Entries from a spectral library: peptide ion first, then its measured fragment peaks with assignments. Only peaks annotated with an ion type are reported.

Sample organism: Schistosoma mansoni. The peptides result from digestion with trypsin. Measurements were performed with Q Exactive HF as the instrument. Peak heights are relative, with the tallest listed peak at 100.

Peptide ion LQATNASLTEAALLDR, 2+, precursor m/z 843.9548
145.096	4	int(AT-CO)
158.092	3	y1-NH3
173.093	3	int(AT)
175.118	22	y1
186.087	3	int(NA)
225.123	7	b2-NH3
242.149	35	b2
290.145	3	y2
313.187	10	b3
516.314	4	y4
658.388	19	y6
787.427	9	y7
888.476	25	y8
1001.564	28	y9
1088.593	75	y10
1159.627	49	y11
1273.667	24	y12
1374.718	33	y13
1445.755	100	y14
Match probability: 99%

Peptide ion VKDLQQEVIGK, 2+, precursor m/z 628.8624
101.071	4	imm(Q)
102.055	15	imm(E)
129.102	100	y1-H2O
130.086	14	y1-NH3
147.113	18	y1
186.123	5	y2-H2O
187.108	6	y2-NH3
204.134	28	y2
317.219	14	y3
343.198	7	b3
416.286	6	y4
485.235	5	int(DLQQ)
545.328	5	y5
673.384	4	y6
801.447	5	y7
841.442	7	b7
914.530	8	y8
1029.557	39	y9
Match probability: 99%